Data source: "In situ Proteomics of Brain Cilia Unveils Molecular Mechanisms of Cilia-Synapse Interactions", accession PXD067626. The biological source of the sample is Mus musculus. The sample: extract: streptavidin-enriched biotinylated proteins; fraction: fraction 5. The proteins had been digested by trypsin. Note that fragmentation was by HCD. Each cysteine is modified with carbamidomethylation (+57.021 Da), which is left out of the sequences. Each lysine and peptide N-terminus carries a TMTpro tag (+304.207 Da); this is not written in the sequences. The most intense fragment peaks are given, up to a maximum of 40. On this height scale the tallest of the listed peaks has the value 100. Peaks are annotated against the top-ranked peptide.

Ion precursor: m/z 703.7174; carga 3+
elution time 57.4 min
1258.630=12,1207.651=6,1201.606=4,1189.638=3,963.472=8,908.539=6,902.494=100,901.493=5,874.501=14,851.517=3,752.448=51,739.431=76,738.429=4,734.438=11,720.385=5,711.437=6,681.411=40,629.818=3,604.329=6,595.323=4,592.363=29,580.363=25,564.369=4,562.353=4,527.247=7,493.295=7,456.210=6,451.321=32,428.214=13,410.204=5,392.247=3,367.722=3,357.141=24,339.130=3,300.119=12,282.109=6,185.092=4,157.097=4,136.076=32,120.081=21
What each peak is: 451.321 y1, 580.363 y2, 681.411 y3, 752.448 y4, 851.517 y5, 908.539 y6, 1207.651 y9, 604.329 y9++, 392.247 b1, 493.295 b2, 592.363 b3, 739.431 b4, 902.494 b5, 1201.606 b8, 1258.630 b9, 562.353 y2-H2O, 734.438 y4-H2O, 367.722 y4-H2O++, 1189.638 y9-H2O, 595.323 y9-H2O++, 564.369 a3, 711.437 a4, 874.501 a5, 157.097 internal-GV, 185.092 internal-PS, 282.109 internal-PSD-H2O, 300.119 internal-PSD, 357.141 internal-PSDG, 456.210 internal-PSDGV, 527.247 internal-PSDGVA, 120.081 F immonium, 136.076 Y immonium
Best match: STVFYPSDGVATEK - 99%
Elemental formula: C83[13C]14H151N17[15N]4O30; Monoisotopic mass: 2108.1287 Da; Error: +0.8 ppm; Intensity explained: 93%; Bond coverage: 11 of 13; Protein: Transketolase (Tkt, P40142); Taxon: Mus musculus; Observed mass: 2108.130 Da